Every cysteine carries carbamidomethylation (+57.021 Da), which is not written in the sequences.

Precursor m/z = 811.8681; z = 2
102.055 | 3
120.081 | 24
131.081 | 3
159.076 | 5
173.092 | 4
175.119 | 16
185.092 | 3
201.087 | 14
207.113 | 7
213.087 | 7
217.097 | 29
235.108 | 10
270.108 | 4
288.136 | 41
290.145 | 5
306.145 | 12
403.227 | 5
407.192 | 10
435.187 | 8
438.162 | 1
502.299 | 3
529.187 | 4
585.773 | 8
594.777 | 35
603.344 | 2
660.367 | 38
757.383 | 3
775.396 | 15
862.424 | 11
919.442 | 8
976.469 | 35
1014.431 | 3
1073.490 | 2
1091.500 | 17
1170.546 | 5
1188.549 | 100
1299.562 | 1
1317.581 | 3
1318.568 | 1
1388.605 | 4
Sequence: FSAEPDGGSN(deam)GTVIDR
Certainty: secure, 99%
Modified residues: deamidation on N10 | Backbone bonds with an ion: 14 of 15 | Measured neutral mass: 1621.722 Da | Residues the ladder does not order: F1-S2
What each peak is:
y1+	175.119
y2+	290.145
y3+	403.227
y4+	502.299
y5+	603.344
y6+	660.367
y7+	775.396
y8+	862.424
y9+	919.442
y10+	976.469
y11+	1091.500
y12+	1188.549
y12++	594.777
y13+	1317.581
b2+	235.108
b3+	306.145
b4+	435.187
y7-H2O+	757.383
y11-H2O+	1073.490
y12-H2O+	1170.546
y12-H2O++	585.773
b2-H2O+	217.097
b3-H2O+	288.136
a2+	207.113
a4+	407.192
int(SA-CO)	131.081
int(SA)	159.076
int(AE-CO)	173.092
int(PD-CO)	185.092
int(AE)	201.087
int(PD)	213.087
int(PDG)	270.108
int(PDGGSN(deam))	529.187
Imm-E	102.055
Imm-F	120.081

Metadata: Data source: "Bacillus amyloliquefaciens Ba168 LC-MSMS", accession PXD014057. The sample originates from Bacillus amyloliquefaciens. Sample details: strain: Ba168 (CGMCC 6462); material: culture supernatant proteins; medium: inorganic nitrogen medium (glucose, ammonium sulfate); time: 72 h; extract: ammonium sulfate precipitate, tryptic digest. Enzymatic digestion was performed using trypsin. Source instrument: Q Exactive.